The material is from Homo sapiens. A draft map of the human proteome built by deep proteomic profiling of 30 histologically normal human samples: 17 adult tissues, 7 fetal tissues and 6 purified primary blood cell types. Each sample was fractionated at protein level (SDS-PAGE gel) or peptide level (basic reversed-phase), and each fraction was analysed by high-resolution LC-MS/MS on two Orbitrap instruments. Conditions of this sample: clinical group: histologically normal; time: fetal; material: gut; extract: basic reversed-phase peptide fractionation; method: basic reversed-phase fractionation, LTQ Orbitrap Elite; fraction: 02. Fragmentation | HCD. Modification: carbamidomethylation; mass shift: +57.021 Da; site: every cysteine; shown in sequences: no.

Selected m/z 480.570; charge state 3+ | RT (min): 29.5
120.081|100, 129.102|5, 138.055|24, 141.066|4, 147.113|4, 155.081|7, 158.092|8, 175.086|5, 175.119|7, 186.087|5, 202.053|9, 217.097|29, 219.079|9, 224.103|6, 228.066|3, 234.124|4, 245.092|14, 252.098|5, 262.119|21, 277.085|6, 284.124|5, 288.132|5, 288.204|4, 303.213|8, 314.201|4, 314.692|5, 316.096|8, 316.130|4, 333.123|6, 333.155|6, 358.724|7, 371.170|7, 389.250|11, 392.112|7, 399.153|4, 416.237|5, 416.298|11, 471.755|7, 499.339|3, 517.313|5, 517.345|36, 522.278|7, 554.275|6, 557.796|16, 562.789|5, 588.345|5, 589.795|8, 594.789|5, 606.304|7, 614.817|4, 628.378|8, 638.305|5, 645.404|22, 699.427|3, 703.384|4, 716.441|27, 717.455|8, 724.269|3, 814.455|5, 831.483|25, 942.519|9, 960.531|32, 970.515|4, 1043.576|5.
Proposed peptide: FNAM(ox)EDAQTLRK
Match confidence: 0.99
Runners-up: none
PTMs: oxidation on M4
Molecular formula: C60H98N18O21S
Theoretical neutral mass: 1438.6875 Da
Share of listed intensity explained: 58%
Protein: Annexin A4 (ANXA4, P09525)
Protein's organism: Homo sapiens
Measured neutral mass: 1438.688 Da
Order not shown by the fragments: F1-N2, M4-E5
Assignments:
ion	m/z
imm. F	120.081
y1-H2O	129.102
y1	147.113
int NA-CO	158.092
int NA	186.087
int AM(ox)	219.079
a2	234.124
b2-NH3	245.092
b2	262.119
int M(ox)E	277.085
y2	303.213
y5-H2O++	314.201
y5-NH3++	314.692
b3-NH3	316.130
int NAM(ox)	333.123
b3	333.155
y6++	358.724
int M(ox)ED	392.112
y7++	416.237
y3	416.298
y8-H2O++	471.755
y4-H2O	499.339
y4	517.345
y9-CH4SO++	522.278
y9++	554.275
y10-CH4SO++	557.796
y10++	589.795
y5-NH3	628.378
y5	645.404
y6	716.441